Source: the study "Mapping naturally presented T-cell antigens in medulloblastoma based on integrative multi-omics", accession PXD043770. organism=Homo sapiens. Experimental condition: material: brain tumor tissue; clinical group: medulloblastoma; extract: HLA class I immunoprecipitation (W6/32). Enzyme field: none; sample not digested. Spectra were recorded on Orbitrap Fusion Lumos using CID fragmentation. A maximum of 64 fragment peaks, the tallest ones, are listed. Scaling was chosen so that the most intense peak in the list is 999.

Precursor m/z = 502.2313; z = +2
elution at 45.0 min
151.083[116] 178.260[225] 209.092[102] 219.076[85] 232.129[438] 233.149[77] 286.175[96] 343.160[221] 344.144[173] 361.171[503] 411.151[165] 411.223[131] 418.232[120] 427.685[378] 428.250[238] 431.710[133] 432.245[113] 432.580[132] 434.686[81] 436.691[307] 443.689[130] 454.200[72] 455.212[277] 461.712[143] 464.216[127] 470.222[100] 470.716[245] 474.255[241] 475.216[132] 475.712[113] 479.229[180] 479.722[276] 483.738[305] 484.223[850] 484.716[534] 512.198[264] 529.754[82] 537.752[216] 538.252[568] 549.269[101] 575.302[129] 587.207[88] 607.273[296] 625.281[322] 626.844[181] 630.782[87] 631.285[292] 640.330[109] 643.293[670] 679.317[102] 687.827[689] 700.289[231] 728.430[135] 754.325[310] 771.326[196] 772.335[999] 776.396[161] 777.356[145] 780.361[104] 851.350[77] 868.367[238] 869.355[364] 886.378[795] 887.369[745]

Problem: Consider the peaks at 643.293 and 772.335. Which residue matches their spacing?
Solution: A gap of 129.042 fits glutamate (E), residue mass 129.043.

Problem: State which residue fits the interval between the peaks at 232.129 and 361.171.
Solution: The step is 129.042; glutamate (E) has residue mass 129.043 and matches it.

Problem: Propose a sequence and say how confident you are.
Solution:
#1 EPSDTIENV 99%

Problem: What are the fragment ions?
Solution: 209.092 [b2-H2O], 232.129 [y2], 343.160 [y3-H2O], 344.144 [y3-NH3], 361.171 [y3], 411.151 [b4-H2O], 474.255 [y4], 512.198 [b5-H2O], 575.302 [y5], 625.281 [b6-H2O], 643.293 [b6], 754.325 [b7-H2O], 772.335 [b7], 777.356 [y7], 868.367 [b8-H2O], 869.355 [b8-NH3], 886.378 [b8]

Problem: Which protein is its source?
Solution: Ubiquitin-ribosomal protein eL40 fusion protein (UBA52, P62987), residues 18 to 26; it is shared, with other genes numbering 3.

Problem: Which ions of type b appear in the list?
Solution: b6, b7 and b8.